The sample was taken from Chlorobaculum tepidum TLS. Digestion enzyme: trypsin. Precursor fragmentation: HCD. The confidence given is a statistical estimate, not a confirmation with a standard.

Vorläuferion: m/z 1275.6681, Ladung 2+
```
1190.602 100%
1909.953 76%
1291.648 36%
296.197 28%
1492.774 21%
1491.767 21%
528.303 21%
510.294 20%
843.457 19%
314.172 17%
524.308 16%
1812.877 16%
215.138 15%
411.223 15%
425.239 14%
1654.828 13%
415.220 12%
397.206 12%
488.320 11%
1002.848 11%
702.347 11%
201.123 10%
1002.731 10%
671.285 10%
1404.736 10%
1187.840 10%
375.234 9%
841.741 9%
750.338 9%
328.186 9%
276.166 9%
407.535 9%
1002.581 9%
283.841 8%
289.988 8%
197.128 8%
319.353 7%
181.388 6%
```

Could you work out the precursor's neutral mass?
The value is 2549.322 Da, the product of (m/z − 1.00728) and 2.

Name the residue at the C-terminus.
R, that is, arginine.

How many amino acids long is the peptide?
23 residues.

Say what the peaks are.
m/z 276.166: y2 +TR
m/z 375.234: y3 +V
m/z 488.320: y4 +I
m/z 843.457: y7 +PEE
m/z 1190.602: y10 +PYS
m/z 1291.648: y11 +T
m/z 1404.736: y12 +L
m/z 1491.767: y13 +S
m/z 1654.828: y14 +Y
m/z 1909.953: y17 +PGT
m/z 215.138: b2 +IT
m/z 528.303: b5 +VVD
m/z 197.128: b2-H2O
m/z 296.197: b3-H2O
m/z 510.294: b5-H2O
m/z 201.123: internal TV
m/z 314.172: internal VVD
m/z 328.186: internal VDL
m/z 415.220: internal TVVD
m/z 425.239: internal VDLP
m/z 1492.774: y13 iso1

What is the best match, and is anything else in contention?
ITVVDLPGTYSLTPYSPEEIVTR
Chance of being right: 0.99

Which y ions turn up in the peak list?
y2, y3, y4, y7, y10, y11, y12, y13, y14 and y17.

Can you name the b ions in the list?
b2 and b5.

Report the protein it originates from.
Ferrous iron transport protein B (feoB-2, Q8KGB2), residues 55 to 77.

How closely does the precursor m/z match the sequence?
The expected m/z is 1275.6705, making the error -1.9 ppm.